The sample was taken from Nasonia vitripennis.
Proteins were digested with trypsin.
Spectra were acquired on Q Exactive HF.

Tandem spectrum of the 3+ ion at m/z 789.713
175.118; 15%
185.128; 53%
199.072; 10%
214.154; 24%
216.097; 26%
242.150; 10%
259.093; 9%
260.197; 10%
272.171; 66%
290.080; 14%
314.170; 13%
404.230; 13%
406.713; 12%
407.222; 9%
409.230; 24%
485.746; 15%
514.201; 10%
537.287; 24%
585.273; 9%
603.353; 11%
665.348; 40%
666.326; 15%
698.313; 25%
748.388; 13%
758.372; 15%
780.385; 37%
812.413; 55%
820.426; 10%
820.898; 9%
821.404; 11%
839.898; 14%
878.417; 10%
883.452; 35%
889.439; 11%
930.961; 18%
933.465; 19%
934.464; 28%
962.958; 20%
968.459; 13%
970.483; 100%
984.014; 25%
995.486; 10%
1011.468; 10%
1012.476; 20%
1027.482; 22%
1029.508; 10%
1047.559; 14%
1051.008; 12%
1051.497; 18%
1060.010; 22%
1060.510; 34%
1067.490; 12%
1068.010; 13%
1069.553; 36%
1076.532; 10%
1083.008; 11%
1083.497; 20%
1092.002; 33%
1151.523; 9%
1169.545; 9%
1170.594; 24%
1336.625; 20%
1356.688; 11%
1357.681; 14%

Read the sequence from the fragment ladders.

Precursor m/z = 789.713, charge = 3+, neutral mass = 2366.117 Da.

Start at 19.018 (water plus a proton) and follow the y series from the C-terminus:
y1 175.118: +156.100 = R
y2 272.171: +97.053 = P
y3 409.230: +137.059 = H
y4 537.287: +128.057 = Q
y5 665.348: +128.061 = Q
y6 812.413: +147.065 = F
y7 883.452: +71.039 = A
y8 970.483: +87.031 = S
y9 1069.553: +99.070 = V
y10 1170.594: +101.041 = T
y11 1356.688: +186.094 = W
The last y ion falls 1010.44 short of MH+, which corresponds to a gap of unknown composition

Take a proton (1.007) as the start and read the b series from the N-terminus:
b2 185.128: +184.121 = possibly A + L/I (order not shown)
b3 314.170: +129.042 = E
b 1011.468: +697.298 = a gap of unknown composition

Result: <184.121>E<697.298>WTVSAFQQHPR, incomplete where a mass is shown.

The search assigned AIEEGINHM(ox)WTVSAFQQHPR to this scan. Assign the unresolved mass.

Gap 184.121 -> AI (184.121)
Gap 697.298 -> EGINHM(ox) (697.285)
Peptide mass: 2366.123 Da (calculated).

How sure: very high
Fragment assignments:
970.483 y8
272.171 y2
812.413 y6
185.128 b2
665.348 y5
1069.553 y9
883.452 y7
1060.510 y18-CH4SO++ isotope
1092.002 y18++
934.464 y15++
409.230 y3
537.287 y4
1170.594 y10
1027.482 y17++
1060.010 y18-CH4SO++
1083.497 y18-NH3++
962.958 y16++
930.961 y16-CH4SO++
175.118 y1
485.746 y8++
1357.681 y11 isotope
314.170 b3
406.713 y6++
1083.008 y18-H2O++
1356.688 y11
821.404 y13++ isotope
1011.468 b9
995.486 y17-CH4SO++
259.093 int EE
820.898 y13++